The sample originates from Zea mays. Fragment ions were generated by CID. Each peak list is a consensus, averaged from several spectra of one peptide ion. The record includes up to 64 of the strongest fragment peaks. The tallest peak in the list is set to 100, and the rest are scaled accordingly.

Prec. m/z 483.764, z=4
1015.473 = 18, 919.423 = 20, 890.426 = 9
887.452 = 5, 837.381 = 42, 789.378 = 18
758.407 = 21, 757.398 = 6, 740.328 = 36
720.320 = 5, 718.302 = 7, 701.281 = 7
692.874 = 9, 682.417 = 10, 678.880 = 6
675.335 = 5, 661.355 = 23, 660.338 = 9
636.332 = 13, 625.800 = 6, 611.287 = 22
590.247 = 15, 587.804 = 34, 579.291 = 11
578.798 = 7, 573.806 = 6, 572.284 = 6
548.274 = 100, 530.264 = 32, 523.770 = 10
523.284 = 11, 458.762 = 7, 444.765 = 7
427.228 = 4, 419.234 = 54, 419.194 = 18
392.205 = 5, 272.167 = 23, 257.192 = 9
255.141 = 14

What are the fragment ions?
272.167 -> y2+ +PR, 419.234 -> y3+ +F, 548.274 -> y4+ +E, 661.355 -> y5+ +L, 758.407 -> y6+ +P, 887.452 -> y7+ +E, 625.800 -> y10++ +PHE, 257.192 -> b2+ +KK, 682.417 -> b6+, 458.762 -> b8++ +PH, 523.284 -> b9++ +E, 587.804 -> b10++ +E, 392.205 -> b10+++, 636.332 -> b11++ +P, 692.874 -> b12++ +L, 757.398 -> b13++ +E, 255.141 -> y2-NH3+, 530.264 -> y4-H2O+, 578.798 -> b10-H2O++, 579.291 -> b10-NH3++, 590.247 -> int PHEEP, 660.338 -> int PTVQPH

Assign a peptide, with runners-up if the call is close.
KKPTVQPHEEPLEFPR (confidence 99%)

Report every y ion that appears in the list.
y2, y3, y4, y5, y6, y7 and y10.

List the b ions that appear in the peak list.
b2, b6, b8, b9, b10, b11, b12 and b13.

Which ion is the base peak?
m/z 548.274 is identified as y4+, representing the last 4 residues (EFPR), charge 1+.

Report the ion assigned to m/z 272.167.
The ion y2+ accounts for m/z 272.167: the last 2 residues (PR), charge 1+.